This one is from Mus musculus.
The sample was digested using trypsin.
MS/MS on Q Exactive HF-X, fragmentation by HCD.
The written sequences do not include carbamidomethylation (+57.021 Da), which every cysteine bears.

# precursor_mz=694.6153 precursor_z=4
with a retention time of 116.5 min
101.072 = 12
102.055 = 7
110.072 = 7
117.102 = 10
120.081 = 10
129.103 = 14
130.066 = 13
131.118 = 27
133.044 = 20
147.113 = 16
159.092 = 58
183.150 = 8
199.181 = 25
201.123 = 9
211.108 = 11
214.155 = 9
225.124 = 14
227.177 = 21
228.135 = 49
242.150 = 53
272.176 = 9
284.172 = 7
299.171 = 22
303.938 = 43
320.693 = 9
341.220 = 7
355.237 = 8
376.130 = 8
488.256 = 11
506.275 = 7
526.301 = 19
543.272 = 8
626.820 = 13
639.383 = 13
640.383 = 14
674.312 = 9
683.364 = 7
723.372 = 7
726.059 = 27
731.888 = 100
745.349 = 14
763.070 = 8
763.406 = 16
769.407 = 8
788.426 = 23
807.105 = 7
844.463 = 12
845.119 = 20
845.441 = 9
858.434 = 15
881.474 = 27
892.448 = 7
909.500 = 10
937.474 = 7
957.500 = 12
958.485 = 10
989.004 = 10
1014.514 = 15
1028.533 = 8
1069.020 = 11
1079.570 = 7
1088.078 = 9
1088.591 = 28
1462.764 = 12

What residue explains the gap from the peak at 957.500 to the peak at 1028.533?
Difference 71.033, in line with alanine (A) (residue mass 71.037).

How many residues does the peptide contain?
Residue count: 24.

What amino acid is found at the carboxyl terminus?
It is lysine (K).

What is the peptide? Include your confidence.
VQINAICSQWLPISHAVLAMVCHK (prob. 99%)

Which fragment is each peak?
101.072 imm. Q; 110.072 imm. H; 129.103 y(1)-18; 133.044 imm. C(cam); 147.113 y(1); 159.092 imm. W; 201.123 internal-IS; 211.108 b(2)-17; 214.155 internal-QI-28; 228.135 b(2); 242.150 internal-QI; 284.172 y(2); 299.171 internal-INA; 341.220 b(3); 355.237 internal-AVLA; 376.130 internal-CSQ; 488.256 y(13)^3+; 506.275 internal-PISHA; 526.301 b(5); 543.272 y(4); 626.820 y(11)^2+; 639.383 b(6); 674.312 y(5); 683.364 y(12)^2+; 723.372 y(13)-17^2+; 731.888 y(13)^2+; 745.349 y(6); 788.426 y(14)^2+; 858.434 y(7); 881.474 y(15)^2+; 957.500 y(8); 989.004 y(17)^2+; 1014.514 b(9); 1028.533 y(9); 1069.020 y(18)^2+; 1462.764 y(13)

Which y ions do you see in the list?
y1, y2, y4, y5, y6, y7, y8, y9, y11, y12, y13, y14, y15, y17 and y18.

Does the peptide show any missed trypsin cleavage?
No missed cleavages.

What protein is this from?
Elongation factor-like GTPase 1 (Efl1, Q8C0D5), residues 339 to 362.

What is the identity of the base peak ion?
m/z 731.888 corresponds to y(13)^2+, i.e. the last 13 residues (PISHAVLAMVCHK), charge 2+.